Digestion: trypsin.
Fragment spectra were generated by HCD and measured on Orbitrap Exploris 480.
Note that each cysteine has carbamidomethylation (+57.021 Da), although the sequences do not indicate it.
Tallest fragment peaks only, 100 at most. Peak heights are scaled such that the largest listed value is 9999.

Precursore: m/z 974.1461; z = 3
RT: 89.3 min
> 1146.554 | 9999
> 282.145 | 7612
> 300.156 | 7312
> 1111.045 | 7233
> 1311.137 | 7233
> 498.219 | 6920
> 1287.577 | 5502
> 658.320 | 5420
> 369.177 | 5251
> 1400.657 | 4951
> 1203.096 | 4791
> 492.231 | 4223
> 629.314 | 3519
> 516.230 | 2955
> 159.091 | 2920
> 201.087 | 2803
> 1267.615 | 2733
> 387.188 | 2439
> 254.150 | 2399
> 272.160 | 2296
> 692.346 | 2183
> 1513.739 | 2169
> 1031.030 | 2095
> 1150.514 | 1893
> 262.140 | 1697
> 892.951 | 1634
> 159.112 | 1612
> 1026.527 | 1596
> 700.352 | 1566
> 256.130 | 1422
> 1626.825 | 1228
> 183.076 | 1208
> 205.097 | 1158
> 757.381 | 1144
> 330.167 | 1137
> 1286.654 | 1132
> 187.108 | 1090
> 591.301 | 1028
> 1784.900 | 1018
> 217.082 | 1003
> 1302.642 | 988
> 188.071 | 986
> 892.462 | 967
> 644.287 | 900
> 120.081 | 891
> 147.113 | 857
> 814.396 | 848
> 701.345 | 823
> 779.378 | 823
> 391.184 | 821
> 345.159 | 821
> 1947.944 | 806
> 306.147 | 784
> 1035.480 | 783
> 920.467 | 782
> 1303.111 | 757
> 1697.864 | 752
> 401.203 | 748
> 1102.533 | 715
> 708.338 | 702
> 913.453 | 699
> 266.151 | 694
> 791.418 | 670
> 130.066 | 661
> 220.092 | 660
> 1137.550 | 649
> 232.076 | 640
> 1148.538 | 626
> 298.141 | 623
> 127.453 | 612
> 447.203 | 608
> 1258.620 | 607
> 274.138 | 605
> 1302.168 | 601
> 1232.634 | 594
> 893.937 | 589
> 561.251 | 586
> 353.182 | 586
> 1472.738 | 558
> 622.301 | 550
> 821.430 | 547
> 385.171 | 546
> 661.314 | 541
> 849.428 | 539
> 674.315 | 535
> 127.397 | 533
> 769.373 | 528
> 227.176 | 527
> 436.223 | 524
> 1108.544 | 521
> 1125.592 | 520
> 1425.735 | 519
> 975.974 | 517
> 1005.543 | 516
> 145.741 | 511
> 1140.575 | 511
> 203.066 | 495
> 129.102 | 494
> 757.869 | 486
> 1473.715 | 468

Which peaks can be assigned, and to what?
y_1: 147.113
y_2: 262.140
y_3: 391.184
y_4: 492.231
y_5: 591.301
y_6: 692.346
y_7: 791.418
y_8: 920.467
y_9: 1035.480
y_10: 1150.514
y_11: 1287.577
y_11^2: 644.287
y_12: 1400.657
y_13: 1513.739
y_13^2: 757.381
y_14: 1626.825
y_15: 1697.864
y_15^2: 849.428
y_16: 1784.900
y_16^2: 892.951
y_17: 1947.944
y_18^2: 1031.030
y_19^2: 1111.045
y_20^2: 1146.554
y_21^2: 1203.096
y_22^2: 1267.615
y_23^2: 1311.137
b_2: 201.087
b_3: 300.156
b_4: 387.188
b_5: 516.230
b_6: 629.314
b_7: 700.352
y_1-H2O: 129.102
y_19-NH3^2: 1102.533
y_20-H2O^2: 1137.550
y_22-H2O^2: 1258.620
y_23-NH3^2: 1302.642
b_2-H2O: 183.076
b_3-H2O: 282.145
b_4-H2O: 369.177
b_5-H2O: 498.219
a_3: 272.160
SV-CO internal: 159.112
SV internal: 187.108
SE internal: 217.082
LI internal: 227.176
AC internal: 232.076
SVS-H2O internal: 256.130
SVS internal: 274.138
SEL internal: 330.167
LAC internal: 345.159
SELA internal: 401.203

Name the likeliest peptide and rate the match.
(+42.01)-ASVSELACIYSALILHDDEVTVTEDK
Estimated confidence: very high, 99%

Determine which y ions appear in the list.
y1, y2, y3, y4, y5, y6, y7, y8, y9, y10, y11, y12, y13, y14, y15, y16, y17, y18, y19, y20, y21, y22 and y23.

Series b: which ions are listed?
b2, b3, b4, b5, b6 and b7.

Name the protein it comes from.
Large ribosomal subunit protein P1 (Rplp1, P47955), residues 2 to 27.

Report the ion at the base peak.
The peak at m/z 1146.554 is the ion y_20^2, which here means the last 20 residues (ACIYSALILHDDEVTVTEDK), charge 2+.